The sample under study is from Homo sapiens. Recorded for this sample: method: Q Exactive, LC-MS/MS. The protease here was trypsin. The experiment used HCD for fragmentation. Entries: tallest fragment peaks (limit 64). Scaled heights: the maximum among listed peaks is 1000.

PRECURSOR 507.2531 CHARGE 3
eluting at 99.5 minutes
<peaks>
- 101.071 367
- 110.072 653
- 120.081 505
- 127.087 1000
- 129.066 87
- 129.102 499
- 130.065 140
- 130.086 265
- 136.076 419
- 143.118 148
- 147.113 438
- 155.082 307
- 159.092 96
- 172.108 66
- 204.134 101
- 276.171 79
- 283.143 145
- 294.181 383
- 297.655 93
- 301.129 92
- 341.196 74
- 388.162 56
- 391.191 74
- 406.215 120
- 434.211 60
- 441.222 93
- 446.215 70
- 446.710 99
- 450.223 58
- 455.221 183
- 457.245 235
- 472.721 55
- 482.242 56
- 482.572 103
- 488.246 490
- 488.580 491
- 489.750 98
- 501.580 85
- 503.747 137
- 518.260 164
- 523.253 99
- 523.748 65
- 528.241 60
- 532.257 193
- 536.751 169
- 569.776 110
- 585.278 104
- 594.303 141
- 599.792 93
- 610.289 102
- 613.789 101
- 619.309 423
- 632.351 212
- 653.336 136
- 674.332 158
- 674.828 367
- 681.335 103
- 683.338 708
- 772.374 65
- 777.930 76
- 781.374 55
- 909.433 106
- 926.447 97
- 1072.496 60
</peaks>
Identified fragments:
ion	m/z
y1	147.113
y2	294.181
y3	457.245
y4	594.303
y4 2+	297.655
y5	681.335
y6 2+	434.211
y8 2+	569.776
y9 2+	619.309
y10 2+	683.338
y11 3+	488.246
b2	155.082
b3	283.143
b6	653.336
b8	926.447
b9 2+	532.257
b10 2+	613.789
y1-H2O	129.102
y1-NH3	130.086
y2-H2O	276.171
y10-H2O 2+	674.332
y10-NH3 2+	674.828
b9-H2O 2+	523.253
b9-NH3 2+	523.748
a2	127.087
p-NH3 3+	501.580
int HY	301.129
int SHY	388.162
immonium Q	101.071
immonium H	110.072
immonium F	120.081
immonium Y	136.076
immonium W	159.092
y11 3+ iso1	488.580
Best candidate: GPQVRDWSHYFK (99%)
Mods: none
Chemical formula: C71H98N20O18
Monoisotopic mass: 1518.7368 Da
Explained intensity: 76%
Measured neutral mass: 1518.737 Da
Residues the ladder does not order: R5-D6